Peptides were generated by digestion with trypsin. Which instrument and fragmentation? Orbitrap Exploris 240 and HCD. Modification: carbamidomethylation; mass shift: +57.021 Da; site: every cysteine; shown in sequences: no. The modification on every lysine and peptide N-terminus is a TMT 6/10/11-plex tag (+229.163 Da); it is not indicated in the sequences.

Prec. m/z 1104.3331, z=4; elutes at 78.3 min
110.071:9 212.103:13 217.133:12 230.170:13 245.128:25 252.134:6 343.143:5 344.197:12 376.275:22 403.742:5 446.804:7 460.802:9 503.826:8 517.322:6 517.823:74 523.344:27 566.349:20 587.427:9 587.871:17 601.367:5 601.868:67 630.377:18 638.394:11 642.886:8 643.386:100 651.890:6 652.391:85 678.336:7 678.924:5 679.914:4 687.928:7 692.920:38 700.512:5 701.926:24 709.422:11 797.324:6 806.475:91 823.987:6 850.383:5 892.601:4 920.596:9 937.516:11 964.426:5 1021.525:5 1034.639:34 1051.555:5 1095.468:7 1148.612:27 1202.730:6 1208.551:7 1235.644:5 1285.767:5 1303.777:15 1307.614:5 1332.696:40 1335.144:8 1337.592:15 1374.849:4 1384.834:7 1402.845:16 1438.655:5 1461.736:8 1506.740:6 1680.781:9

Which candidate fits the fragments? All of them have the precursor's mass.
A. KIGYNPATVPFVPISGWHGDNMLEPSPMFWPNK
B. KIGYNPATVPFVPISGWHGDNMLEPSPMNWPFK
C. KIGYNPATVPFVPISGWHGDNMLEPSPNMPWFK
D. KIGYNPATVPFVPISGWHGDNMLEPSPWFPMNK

Option C: KIGYNPATVPFVPISGWHGDNMLEPSPNMPWFK. Number of matched b and y ions: 22 for A, 25 for B, 27 for C and 22 for D.

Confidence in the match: very high, 99%
Matched peaks: 643.386 b8-H2O(2+), 806.475 y4, 652.391 b8(2+), 517.823 b5(2+), 601.868 b7(2+), 1332.696 y9, 692.920 b9-H2O(2+), 1034.639 b5, 1148.612 y7, 523.344 y2, 245.128 int PF, 701.926 b9(2+), 376.275 y1, 566.349 b6(2+), 1402.845 b9, 1303.777 b8, 230.170 whole tag, 212.103 int NP, 217.133 int PF-CO, 344.197 int VPF, 937.516 y5, 709.422 y3, 920.596 b4, 587.427 b1, 110.071 H immonium, 460.802 b4(2+), 1335.144 y21(2+), 1461.736 y10, 678.336 int PISGWH, 1384.834 b9-H2O, 823.987 b11(2+), 1202.730 b7, 1506.740 y24(2+), 700.512 b2, 403.742 y4(2+), 343.143 int PNM, 1235.644 y8, 1285.767 b8-H2O, 1051.555 y6, 892.601 a4, 1374.849 a9